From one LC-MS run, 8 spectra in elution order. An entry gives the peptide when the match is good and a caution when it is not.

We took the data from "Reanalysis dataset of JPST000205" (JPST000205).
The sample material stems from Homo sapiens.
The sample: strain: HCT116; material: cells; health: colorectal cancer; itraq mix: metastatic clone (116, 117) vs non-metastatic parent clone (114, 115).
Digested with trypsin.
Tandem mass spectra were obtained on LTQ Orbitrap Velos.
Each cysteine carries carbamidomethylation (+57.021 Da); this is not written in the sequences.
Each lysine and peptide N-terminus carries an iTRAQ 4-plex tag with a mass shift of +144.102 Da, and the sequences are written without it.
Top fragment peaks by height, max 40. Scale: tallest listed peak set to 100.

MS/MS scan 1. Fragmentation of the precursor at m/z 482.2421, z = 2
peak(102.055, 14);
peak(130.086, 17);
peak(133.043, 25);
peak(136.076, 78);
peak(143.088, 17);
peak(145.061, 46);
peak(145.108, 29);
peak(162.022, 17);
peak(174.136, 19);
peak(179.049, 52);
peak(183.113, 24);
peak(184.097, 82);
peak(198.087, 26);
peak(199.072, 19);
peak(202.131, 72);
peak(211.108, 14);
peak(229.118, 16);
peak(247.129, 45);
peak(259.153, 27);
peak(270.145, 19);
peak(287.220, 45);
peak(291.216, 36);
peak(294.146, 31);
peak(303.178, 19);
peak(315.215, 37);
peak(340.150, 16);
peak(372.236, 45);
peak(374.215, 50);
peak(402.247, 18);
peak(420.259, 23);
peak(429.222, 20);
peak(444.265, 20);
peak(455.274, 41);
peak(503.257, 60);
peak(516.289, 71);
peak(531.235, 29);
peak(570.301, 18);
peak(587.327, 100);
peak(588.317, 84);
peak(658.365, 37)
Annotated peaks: none made
ID: no peptide assigned

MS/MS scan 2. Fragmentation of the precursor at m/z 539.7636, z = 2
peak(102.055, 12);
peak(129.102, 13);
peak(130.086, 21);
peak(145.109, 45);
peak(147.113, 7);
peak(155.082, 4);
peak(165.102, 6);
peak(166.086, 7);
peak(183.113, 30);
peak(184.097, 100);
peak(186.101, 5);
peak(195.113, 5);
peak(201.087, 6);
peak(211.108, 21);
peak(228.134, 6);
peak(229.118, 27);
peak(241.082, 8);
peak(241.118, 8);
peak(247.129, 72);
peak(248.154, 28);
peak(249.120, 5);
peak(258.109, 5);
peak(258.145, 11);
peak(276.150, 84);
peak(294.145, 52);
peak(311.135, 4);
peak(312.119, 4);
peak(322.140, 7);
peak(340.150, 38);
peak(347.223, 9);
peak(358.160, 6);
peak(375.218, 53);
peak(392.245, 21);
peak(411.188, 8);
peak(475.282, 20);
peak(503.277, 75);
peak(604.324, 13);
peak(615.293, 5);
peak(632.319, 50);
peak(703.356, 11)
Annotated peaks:
503.277 y4
632.319 y5
145.109 whole tag
102.055 immonium E
703.356 y6
358.160 b2-H2O
615.293 y5-NH3
ID: ACAEAWAR (35%)

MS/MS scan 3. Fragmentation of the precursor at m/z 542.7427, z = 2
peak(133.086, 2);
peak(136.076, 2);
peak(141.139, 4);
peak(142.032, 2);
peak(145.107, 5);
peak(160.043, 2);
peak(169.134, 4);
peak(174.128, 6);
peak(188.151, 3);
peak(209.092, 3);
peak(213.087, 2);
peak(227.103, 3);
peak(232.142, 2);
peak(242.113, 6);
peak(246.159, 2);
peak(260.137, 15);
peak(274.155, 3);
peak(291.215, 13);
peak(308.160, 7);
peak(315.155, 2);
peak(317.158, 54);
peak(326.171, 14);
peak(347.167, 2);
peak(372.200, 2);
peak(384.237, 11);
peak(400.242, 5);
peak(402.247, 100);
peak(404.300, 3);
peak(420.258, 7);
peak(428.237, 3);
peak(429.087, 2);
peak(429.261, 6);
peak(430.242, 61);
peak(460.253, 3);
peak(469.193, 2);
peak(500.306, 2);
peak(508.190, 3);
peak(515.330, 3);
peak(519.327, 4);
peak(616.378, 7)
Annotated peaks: none made
ID: unidentified

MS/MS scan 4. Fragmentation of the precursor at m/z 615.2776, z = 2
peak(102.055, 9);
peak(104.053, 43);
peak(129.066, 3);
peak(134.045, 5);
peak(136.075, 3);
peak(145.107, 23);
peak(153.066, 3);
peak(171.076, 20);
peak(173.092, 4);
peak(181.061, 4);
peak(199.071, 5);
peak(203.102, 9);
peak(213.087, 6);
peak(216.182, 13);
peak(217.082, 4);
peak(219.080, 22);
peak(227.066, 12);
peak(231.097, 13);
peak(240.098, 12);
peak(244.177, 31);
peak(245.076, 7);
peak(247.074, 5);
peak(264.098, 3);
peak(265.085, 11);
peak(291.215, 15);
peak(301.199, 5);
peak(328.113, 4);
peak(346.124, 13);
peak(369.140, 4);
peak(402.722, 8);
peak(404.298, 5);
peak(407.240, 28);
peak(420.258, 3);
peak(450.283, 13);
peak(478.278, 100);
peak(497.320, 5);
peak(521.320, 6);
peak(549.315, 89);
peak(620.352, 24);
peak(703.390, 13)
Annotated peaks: none made
ID: no peptide assigned

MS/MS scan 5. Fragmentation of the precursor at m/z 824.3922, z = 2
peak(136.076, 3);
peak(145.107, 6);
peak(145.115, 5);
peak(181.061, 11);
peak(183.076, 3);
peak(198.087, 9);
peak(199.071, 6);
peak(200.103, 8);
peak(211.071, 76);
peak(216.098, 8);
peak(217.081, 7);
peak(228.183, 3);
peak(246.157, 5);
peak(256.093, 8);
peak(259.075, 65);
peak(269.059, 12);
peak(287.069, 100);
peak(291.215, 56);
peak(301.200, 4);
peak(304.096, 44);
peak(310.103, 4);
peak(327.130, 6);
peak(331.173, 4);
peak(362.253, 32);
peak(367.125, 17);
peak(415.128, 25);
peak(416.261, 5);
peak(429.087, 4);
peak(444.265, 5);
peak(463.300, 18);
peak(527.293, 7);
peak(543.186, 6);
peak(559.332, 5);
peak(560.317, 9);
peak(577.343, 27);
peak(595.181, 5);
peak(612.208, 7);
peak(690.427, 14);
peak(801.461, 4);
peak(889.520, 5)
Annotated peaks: none made
ID: no reliable match

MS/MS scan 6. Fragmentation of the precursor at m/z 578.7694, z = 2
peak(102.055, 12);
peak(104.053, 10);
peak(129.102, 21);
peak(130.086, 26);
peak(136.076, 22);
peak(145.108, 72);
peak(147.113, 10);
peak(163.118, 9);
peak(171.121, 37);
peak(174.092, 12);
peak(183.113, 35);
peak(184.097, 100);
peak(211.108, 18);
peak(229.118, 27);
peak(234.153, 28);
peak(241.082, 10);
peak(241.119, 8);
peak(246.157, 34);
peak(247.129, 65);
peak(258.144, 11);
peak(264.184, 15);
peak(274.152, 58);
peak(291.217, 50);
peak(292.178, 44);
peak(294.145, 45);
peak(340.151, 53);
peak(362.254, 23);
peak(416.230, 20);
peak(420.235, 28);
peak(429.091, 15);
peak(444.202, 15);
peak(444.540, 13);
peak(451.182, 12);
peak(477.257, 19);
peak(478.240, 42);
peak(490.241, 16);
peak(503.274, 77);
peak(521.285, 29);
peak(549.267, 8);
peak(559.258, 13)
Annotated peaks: none made
ID: none found

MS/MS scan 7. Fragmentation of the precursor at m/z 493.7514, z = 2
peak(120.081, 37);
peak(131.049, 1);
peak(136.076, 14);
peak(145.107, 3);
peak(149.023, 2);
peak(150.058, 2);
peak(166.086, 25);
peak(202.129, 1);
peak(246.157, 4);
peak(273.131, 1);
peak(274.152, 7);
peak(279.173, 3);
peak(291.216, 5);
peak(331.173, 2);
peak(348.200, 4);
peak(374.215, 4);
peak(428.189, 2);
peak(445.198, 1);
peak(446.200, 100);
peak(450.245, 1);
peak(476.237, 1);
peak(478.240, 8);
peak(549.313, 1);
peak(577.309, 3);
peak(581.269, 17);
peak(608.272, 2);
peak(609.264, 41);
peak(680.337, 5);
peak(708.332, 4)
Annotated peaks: none made
ID: unassigned

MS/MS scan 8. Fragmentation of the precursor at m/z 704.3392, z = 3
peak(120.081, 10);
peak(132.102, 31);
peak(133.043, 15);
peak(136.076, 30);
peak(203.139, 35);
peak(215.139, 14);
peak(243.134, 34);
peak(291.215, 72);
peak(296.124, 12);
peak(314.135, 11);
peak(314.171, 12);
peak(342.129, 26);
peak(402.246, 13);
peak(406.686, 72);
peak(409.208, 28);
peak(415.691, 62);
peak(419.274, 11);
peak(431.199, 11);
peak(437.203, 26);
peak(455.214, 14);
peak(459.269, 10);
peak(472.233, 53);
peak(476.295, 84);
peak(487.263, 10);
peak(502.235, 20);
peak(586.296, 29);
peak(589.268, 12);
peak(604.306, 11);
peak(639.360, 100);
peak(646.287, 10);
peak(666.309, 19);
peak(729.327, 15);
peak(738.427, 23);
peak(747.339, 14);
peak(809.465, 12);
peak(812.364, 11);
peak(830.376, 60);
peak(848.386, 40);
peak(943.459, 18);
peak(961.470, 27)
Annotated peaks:
830.376 b7-H2O
848.386 b7
961.470 b8
943.459 b8-H2O
431.199 y8-H2O^2
ID: DGVSSEELGLTEQAMGTSR (45%)